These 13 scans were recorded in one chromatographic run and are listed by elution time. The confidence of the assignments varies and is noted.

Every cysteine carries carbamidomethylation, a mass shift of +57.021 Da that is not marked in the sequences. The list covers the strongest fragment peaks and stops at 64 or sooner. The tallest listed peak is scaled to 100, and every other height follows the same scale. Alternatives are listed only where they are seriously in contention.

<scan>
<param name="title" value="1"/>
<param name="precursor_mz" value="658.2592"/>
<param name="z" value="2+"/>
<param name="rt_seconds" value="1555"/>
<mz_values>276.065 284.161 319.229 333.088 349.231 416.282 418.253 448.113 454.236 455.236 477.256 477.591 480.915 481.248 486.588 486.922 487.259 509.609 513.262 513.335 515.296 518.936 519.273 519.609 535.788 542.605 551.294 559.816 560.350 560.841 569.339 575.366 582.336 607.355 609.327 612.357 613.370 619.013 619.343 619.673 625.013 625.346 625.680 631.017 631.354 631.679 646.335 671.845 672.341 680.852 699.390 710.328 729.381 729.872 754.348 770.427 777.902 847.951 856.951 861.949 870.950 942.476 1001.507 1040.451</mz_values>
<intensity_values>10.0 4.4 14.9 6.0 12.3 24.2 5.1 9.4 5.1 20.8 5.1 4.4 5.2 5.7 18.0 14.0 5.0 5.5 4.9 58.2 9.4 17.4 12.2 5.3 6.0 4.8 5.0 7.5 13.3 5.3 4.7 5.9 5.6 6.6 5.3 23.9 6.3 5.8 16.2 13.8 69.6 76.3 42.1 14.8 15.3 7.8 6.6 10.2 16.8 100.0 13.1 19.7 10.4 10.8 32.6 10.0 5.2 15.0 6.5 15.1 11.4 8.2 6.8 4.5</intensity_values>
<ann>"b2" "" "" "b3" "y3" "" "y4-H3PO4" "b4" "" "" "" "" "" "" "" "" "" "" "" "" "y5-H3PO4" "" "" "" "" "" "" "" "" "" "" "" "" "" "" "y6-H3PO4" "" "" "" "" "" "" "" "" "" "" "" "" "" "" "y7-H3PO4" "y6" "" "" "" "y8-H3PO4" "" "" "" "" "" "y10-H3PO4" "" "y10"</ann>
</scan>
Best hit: CDGDASPPS(+79.97)PAR(+6.02), fairly high, 90%
Modified residues: phosphorylation on S9 and a heavy SILAC label on R12; Precursor mass error: +2.4 ppm; Organism: Homo sapiens; Stretches of unproven order: C1-D2, A5-S6, P7-S9, P10-R12

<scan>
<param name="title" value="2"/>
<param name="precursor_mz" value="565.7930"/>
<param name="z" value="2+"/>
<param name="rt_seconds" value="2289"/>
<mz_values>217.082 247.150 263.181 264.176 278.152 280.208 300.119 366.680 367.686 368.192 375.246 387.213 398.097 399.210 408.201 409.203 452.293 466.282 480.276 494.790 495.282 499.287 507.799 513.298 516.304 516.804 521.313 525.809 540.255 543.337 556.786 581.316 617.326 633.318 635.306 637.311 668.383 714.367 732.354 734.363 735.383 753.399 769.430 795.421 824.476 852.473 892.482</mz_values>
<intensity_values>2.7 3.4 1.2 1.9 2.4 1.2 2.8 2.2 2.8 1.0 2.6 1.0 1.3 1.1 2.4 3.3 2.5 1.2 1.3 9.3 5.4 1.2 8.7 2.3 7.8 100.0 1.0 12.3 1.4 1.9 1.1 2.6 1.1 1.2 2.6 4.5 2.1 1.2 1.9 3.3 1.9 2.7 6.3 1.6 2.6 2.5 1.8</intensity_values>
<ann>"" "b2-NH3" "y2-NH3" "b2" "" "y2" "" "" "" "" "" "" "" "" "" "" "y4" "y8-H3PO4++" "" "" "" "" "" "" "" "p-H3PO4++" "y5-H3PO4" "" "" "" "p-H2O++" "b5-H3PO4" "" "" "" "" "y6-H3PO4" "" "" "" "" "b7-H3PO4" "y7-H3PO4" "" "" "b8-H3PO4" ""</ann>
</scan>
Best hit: TR(+6.02)TFS(+79.97)ATVR(+6.02), fairly high, 90%
Modified residues: a heavy SILAC label on R2, phosphorylation on S5 and a heavy SILAC label on R9; Precursor mass error: +2.7 ppm; Organism: Homo sapiens; Stretches of unproven order: T1-R2, T3-S5, A6-T7, V8-R9

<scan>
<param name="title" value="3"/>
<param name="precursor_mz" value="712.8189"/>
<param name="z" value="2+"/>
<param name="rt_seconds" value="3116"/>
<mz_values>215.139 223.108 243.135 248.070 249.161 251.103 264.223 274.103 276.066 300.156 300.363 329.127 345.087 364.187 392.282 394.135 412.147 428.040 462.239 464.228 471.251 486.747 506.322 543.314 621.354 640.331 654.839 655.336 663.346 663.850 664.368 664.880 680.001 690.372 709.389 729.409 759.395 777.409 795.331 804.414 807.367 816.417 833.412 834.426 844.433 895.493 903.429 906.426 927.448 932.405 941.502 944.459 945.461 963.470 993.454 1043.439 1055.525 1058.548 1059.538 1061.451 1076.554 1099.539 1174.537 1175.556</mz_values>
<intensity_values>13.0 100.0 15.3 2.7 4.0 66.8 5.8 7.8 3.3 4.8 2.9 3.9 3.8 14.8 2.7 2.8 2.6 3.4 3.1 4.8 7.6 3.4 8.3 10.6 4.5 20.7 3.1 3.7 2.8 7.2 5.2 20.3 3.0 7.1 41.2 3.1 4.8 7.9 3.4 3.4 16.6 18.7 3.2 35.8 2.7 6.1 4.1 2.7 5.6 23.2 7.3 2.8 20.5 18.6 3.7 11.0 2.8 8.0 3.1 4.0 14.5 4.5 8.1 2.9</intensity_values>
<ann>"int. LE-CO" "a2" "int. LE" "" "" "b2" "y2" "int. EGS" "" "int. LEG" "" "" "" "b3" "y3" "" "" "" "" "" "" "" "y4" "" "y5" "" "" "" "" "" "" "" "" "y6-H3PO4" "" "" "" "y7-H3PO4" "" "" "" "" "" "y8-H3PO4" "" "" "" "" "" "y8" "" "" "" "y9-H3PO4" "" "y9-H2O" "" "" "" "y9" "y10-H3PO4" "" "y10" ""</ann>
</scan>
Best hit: SYLEGSS(+79.97)DNQLK(+4.03), medium, 65%; or SYLEGS(+79.97)SDNQLK(+4.03), very low, 35%
Too few site-determining ions to place the modification firmly.
Organism: Homo sapiens

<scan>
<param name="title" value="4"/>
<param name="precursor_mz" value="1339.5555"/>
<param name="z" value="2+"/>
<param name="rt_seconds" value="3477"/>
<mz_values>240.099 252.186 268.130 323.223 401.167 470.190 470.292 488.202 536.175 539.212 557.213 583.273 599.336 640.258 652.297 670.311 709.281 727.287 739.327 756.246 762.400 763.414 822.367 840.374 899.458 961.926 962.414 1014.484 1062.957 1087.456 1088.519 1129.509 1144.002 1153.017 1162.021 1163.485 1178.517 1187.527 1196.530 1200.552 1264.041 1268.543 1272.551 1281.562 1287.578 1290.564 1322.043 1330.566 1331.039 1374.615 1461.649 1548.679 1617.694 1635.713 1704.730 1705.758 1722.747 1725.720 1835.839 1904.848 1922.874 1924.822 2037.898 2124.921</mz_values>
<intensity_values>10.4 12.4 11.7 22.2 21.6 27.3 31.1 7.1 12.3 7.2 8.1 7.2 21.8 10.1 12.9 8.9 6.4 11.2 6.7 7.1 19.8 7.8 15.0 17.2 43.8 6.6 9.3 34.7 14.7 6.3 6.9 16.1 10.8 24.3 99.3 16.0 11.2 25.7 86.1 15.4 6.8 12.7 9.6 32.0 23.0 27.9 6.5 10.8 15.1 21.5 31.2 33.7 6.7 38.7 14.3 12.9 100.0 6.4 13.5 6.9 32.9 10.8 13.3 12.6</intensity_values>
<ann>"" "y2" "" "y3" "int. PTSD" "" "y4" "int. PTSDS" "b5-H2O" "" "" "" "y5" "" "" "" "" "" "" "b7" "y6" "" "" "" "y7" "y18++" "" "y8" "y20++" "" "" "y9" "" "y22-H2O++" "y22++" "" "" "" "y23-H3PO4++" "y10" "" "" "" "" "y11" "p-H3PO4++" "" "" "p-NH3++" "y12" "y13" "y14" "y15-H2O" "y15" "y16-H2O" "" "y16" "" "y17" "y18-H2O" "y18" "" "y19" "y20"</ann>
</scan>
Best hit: STS(+79.97)PTSDSISSSSSSADDHYEFATK(+4.03), fairly high, 95%
Modified residues: phosphorylation on S3 and a SILAC label on K25; Precursor mass error: +4.1 ppm; Organism: Homo sapiens; Stretches of unproven order: S1-S3, P4-T5, T24-K25

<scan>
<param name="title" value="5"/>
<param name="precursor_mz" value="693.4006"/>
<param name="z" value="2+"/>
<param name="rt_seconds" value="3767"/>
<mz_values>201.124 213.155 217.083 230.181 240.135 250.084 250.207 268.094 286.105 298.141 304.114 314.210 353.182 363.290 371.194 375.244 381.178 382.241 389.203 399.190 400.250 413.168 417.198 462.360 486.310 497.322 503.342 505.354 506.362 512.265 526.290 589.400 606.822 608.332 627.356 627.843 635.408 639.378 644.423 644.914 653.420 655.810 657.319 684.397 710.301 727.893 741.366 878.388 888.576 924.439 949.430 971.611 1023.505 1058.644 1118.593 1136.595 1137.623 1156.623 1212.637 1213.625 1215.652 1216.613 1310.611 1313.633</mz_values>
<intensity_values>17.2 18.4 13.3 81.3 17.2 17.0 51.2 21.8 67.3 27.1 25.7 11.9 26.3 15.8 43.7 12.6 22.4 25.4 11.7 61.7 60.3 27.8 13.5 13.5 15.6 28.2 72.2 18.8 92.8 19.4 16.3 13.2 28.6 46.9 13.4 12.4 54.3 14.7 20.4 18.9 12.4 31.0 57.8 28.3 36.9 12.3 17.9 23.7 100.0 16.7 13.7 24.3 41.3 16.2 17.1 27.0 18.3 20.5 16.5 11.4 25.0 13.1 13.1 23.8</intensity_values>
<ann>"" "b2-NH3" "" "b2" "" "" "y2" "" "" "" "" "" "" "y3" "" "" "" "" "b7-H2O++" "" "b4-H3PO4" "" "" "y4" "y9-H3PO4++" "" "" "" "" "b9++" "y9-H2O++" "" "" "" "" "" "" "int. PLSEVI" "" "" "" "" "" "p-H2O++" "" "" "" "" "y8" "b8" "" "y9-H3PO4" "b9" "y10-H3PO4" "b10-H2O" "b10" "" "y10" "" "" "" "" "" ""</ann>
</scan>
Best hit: K(+4.03)PST(+79.97)PLSEVIVK(+4.03), low, 50%; or K(+4.03)PS(+79.97)TPLSEVIVK(+4.03), very low, 5%
Too few site-determining ions to place the modification firmly.

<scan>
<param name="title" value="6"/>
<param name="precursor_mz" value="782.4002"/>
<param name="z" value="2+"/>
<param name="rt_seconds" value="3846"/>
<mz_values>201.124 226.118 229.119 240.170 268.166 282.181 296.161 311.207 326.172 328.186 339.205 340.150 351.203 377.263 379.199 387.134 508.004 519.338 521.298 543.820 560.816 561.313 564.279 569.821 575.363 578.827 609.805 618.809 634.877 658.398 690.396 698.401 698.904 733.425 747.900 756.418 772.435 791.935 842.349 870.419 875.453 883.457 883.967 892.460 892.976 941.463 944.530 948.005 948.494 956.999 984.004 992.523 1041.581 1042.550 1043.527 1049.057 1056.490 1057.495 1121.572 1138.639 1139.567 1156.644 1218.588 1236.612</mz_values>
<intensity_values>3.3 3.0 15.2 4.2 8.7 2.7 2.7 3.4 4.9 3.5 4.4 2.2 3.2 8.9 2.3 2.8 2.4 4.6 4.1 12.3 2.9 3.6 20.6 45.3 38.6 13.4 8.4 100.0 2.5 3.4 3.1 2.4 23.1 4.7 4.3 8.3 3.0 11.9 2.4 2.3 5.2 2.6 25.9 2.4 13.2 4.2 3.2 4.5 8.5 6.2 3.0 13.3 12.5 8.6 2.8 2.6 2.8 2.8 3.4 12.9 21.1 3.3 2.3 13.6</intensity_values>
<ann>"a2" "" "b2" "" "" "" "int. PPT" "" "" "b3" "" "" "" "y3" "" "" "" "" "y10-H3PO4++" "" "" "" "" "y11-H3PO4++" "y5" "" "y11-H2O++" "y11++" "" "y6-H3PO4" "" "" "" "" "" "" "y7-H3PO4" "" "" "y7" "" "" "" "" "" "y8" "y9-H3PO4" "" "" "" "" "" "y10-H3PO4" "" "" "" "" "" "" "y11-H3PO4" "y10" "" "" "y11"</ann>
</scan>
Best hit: IDVPPTANT(+79.97)PTPVR(+6.02), high, 99%
Modified residues: phosphorylation on T9 and a heavy SILAC label on R14; Precursor mass error: +3.7 ppm; Organism: Homo sapiens; Stretches of unproven order: I1-D2, P5-T6, N8-T9, P10-T11, P12-R14

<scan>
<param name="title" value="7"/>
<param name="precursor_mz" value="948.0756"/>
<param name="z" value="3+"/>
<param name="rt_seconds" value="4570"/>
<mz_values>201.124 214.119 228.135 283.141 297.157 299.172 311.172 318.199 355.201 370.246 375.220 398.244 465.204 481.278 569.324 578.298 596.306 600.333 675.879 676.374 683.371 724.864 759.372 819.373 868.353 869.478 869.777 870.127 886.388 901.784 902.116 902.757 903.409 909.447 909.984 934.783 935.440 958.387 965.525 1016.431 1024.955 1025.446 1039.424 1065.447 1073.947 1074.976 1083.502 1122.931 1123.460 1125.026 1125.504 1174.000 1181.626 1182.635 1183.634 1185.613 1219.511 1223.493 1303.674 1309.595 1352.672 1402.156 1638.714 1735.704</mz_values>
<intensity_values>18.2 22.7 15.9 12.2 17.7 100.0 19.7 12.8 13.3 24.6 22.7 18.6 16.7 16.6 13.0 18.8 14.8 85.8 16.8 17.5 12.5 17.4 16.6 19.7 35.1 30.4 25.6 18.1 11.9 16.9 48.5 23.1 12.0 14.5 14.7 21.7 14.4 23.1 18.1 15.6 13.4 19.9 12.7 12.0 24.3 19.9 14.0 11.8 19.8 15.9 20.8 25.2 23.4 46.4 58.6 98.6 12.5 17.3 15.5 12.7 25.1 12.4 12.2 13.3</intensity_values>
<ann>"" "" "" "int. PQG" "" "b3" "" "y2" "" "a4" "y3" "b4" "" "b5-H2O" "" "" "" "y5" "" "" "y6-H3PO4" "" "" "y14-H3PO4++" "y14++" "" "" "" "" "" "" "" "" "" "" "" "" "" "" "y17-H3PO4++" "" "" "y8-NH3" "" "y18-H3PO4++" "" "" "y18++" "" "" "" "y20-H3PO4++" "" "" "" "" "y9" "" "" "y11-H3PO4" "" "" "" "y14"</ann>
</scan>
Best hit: ALNVTVDVQS(+79.97)PACTSYQM(+15.99)T(+79.97)PQGHR(+6.02), high, 98%
Modified residues: phosphorylation on S10, oxidation on M18, phosphorylation on T19 and a heavy SILAC label on R24; Precursor mass error: +3.2 ppm; Organism: Homo sapiens; Stretches of unproven order: A1-N3, T5-V6, D7-S10, P11-S15, Y16-T19, P20-Q21, H23-R24

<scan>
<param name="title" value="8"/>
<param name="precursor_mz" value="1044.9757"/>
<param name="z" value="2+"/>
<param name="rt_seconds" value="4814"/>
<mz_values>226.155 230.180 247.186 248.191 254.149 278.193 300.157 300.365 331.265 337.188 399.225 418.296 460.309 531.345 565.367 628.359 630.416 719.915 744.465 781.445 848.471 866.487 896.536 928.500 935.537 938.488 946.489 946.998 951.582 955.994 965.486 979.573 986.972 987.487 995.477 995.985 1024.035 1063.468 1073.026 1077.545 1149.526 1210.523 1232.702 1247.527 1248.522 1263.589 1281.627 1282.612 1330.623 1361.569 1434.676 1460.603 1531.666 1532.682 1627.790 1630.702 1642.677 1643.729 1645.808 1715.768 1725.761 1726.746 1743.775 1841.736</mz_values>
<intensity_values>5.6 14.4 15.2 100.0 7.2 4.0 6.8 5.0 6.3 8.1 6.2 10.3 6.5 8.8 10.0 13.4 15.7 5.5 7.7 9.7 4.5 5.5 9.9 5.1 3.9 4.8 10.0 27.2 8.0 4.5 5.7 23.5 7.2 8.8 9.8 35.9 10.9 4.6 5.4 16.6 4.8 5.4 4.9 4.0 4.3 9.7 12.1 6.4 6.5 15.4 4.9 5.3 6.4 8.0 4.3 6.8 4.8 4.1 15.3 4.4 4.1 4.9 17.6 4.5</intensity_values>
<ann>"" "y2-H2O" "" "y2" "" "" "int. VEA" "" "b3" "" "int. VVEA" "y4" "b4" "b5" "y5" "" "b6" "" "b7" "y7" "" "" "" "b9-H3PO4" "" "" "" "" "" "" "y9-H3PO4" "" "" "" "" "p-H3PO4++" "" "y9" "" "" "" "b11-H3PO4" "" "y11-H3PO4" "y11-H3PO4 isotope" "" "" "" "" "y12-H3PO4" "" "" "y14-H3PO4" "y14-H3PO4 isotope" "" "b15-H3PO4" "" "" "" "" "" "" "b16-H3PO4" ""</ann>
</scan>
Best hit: K(+4.03)VVEAVNS(+79.97)DS(+79.97)DSEFGIPK(+4.03), fairly high, 95%
Modified residues: a SILAC label on K1, phosphorylation on S8, phosphorylation on S10 and a SILAC label on K18; Precursor mass error: +3.0 ppm; Organism: Homo sapiens; Stretches of unproven order: K1-V3, S8-D9, S10-D11, S12-E13, G15-I16, P17-K18

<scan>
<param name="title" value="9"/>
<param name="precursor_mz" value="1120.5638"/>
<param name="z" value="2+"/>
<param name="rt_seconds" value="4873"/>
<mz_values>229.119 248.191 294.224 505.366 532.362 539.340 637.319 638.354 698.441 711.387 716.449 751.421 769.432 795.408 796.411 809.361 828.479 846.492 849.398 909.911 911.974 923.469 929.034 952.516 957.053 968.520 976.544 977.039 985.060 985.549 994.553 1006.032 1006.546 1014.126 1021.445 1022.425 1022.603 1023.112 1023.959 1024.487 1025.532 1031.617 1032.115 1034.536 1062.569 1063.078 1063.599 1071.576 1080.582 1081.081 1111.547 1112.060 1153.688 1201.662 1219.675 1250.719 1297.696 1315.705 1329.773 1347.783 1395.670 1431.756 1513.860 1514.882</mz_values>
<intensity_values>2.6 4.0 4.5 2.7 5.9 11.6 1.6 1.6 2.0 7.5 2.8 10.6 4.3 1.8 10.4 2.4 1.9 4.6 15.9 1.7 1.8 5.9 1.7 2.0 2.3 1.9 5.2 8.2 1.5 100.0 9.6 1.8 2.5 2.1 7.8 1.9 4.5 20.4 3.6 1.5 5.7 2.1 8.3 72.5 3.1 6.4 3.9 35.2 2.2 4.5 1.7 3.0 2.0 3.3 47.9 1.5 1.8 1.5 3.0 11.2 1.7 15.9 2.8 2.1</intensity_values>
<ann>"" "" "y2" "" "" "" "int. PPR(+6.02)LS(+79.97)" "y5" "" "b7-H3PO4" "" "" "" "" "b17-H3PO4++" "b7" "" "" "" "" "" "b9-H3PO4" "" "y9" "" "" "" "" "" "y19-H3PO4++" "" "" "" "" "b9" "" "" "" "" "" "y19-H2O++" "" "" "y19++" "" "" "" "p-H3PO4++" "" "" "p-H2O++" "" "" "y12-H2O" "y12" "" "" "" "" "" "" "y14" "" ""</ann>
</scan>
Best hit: GDPPR(+6.02)LS(+79.97)PDPVAGSAVSQELR(+6.02), fairly high, 90%
Modified residues: a heavy SILAC label on R5, phosphorylation on S7 and a heavy SILAC label on R21; Precursor mass error: +4.2 ppm; Organism: Homo sapiens; Stretches of unproven order: G1-D2, P3-S7, P8-D9, P10-A12, G13-V16, S17-E19, L20-R21

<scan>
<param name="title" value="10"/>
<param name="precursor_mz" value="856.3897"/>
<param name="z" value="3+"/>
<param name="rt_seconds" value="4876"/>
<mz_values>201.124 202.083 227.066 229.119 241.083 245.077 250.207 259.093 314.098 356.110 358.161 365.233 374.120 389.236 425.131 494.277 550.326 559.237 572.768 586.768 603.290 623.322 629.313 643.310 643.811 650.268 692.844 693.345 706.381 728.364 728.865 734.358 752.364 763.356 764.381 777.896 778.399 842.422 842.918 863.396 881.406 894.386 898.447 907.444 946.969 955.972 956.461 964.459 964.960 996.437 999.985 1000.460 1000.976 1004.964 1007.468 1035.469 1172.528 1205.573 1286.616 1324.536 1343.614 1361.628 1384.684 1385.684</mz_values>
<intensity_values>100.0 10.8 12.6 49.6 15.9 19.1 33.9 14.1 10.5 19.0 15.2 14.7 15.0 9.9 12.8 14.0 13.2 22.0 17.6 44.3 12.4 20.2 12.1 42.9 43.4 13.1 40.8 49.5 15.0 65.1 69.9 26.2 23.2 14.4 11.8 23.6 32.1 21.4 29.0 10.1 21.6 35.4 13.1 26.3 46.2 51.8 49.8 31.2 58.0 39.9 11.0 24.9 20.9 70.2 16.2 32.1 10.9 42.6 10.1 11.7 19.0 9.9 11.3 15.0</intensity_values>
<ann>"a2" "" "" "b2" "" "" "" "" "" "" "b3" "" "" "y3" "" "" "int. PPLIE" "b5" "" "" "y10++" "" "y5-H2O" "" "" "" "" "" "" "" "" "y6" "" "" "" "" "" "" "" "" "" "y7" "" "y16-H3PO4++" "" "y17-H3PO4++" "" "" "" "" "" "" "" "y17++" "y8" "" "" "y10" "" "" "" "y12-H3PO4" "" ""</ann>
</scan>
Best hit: DLENSPPLIESS(+79.97)PTLCSEEHAR(+6.02), medium, 75%; or DLENSPPLIES(+79.97)SPTLCSEEHAR(+6.02), very low, 15%
Too few site-determining ions to place the modification firmly.
Organism: Homo sapiens

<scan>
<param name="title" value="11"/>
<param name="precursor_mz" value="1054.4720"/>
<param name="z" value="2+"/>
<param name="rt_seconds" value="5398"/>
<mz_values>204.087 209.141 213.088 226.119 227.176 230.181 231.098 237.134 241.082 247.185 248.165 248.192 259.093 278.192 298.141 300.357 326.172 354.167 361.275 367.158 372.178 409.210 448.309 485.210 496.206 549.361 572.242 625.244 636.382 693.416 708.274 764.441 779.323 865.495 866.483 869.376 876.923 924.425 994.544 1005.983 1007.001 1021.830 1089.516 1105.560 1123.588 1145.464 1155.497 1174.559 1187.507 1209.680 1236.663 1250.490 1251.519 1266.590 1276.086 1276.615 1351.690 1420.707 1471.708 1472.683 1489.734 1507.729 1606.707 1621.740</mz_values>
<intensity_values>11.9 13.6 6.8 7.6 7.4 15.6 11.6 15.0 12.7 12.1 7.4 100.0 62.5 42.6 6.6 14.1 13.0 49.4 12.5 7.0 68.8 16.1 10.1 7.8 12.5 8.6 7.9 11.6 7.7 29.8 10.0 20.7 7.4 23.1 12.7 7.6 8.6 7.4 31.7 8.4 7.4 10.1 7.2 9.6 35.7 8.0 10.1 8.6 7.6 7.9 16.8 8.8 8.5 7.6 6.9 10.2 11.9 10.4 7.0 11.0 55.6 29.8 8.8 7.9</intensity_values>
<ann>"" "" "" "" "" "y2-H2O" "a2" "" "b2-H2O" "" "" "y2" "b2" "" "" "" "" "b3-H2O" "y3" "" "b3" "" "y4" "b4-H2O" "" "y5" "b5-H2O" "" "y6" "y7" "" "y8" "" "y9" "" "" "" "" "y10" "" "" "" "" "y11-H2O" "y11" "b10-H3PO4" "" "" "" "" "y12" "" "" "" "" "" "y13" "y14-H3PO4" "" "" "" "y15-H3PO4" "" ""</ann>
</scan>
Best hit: EELMSS(+79.97)DLEETAGSTSIPK(+4.03), low, 55%; or EELMS(+79.97)SDLEETAGSTSIPK(+4.03), low, 45%
Too few site-determining ions to place the modification firmly.
Organism: Homo sapiens

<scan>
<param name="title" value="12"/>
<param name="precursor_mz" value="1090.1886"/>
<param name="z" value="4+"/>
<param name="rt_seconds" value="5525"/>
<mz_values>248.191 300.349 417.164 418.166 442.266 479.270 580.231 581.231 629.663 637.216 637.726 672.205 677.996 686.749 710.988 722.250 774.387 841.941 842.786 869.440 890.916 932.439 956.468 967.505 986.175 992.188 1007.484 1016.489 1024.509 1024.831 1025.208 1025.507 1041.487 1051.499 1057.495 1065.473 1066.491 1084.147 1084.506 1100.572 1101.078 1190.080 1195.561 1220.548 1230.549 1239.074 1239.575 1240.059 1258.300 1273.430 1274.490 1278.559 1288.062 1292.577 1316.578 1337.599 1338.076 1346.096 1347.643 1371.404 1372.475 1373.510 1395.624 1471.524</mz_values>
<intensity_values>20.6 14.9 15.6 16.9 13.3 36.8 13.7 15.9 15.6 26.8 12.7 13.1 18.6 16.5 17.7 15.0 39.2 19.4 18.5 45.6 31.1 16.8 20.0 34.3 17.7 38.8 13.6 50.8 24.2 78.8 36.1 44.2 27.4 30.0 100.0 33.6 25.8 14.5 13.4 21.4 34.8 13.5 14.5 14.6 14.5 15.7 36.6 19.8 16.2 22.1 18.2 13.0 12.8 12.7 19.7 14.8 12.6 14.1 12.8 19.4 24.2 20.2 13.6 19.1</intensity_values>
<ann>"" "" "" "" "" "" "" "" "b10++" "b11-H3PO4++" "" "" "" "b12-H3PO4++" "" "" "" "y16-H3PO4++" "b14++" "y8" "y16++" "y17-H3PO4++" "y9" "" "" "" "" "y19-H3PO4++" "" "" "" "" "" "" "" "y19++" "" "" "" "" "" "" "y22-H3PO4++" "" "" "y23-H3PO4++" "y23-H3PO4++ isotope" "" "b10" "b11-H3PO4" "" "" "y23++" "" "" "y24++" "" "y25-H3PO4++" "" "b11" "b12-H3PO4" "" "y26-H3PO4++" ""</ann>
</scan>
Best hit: YDS(+79.97)DGDKS(+79.97)DDLVVDVSNEDPAT(+79.97)PRVS(+79.97)PAHSPPENGLDK, low, 45%; or Y(+79.97)DS(+79.97)DGDKSDDLVVDVSNEDPAT(+79.97)PRVS(+79.97)PAHSPPENGLDK, very low, 20%; or Y(+79.97)DSDGDKS(+79.97)DDLVVDVSNEDPAT(+79.97)PRVS(+79.97)PAHSPPENGLDK, very low, 10%; or YDS(+79.97)DGDKS(+79.97)DDLVVDVSNEDPAT(+79.97)PRVSPAHS(+79.97)PPENGLDK, very low, 5%
Too few site-determining ions to place the modification firmly.

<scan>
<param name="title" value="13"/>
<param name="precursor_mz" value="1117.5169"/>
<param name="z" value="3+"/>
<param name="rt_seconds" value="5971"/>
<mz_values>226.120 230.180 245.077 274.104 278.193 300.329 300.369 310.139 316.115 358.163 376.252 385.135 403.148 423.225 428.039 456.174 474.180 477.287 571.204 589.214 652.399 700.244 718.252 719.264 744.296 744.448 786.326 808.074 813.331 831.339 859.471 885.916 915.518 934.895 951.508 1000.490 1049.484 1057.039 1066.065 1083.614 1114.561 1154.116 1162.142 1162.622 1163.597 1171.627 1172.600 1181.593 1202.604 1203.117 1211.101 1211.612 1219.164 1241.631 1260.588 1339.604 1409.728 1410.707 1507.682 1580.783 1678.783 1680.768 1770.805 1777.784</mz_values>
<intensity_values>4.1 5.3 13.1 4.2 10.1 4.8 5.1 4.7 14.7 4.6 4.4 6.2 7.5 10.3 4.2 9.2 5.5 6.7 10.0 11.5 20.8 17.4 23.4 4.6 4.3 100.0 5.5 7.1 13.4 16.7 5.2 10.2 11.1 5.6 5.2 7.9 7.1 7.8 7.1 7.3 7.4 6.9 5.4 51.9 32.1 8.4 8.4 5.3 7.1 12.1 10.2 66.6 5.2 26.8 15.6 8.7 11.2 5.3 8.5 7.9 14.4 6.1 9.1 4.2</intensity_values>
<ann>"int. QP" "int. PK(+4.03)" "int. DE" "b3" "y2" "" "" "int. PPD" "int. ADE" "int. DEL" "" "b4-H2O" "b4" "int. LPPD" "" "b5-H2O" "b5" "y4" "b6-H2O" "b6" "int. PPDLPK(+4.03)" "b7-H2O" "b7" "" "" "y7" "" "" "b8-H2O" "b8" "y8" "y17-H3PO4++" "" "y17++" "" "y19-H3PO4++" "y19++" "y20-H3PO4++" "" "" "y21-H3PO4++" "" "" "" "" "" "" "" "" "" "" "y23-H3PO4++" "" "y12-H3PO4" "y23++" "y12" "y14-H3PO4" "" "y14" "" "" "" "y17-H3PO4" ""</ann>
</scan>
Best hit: SADEADELPPDLPK(+4.03)PPS(+79.97)PAPSS(+79.97)EDPGLAQPR(+6.02), low, 60%; or SADEADELPPDLPK(+4.03)PPS(+79.97)PAPS(+79.97)SEDPGLAQPR(+6.02), low, 40%
Too few site-determining ions to place the modification firmly.
Organism: Homo sapiens

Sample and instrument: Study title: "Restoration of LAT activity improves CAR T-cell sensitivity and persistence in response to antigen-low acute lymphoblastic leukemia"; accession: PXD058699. Source organism: Homo sapiens. Experimental condition: strain: Jurkat (CD22BBz CAR clone) co-incubated with NALM6; material: cells; time: 15 min co-incubation; extract: phosphopeptides (TiO2 and Fe-NTA enrichment); fraction: high pH fraction 11. The peptides result from digestion with trypsin. Instrument: Q Exactive HF-X (fragmentation by HCD).